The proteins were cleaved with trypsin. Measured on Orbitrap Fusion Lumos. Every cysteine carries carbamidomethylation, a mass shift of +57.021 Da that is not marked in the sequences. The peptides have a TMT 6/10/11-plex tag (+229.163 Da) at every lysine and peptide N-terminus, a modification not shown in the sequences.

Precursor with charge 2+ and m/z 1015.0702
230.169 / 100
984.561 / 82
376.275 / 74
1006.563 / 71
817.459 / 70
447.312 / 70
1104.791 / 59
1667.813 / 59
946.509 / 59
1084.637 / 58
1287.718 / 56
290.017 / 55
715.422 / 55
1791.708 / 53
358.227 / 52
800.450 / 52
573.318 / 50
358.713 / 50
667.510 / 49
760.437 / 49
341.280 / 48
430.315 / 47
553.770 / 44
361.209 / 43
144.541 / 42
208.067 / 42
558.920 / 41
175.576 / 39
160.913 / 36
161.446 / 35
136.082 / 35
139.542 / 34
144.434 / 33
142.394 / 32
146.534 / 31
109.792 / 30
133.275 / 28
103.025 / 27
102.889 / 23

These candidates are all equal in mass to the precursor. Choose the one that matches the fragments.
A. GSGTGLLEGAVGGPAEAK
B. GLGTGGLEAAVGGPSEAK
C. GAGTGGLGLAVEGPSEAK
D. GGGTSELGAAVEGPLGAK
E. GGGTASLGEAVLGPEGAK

The answer is GAGTGGLGLAVEGPSEAK, option C.

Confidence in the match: firm
Fragment ions: 230.169 (tag ion), 358.227 (b2), 376.275 (y1), 447.312 (y2), 573.318 (b5), 760.437 (y5), 800.450 (b8), 817.459 (y6), 946.509 (y7), 984.561 (b10), 1006.563 (p-NH3 2+)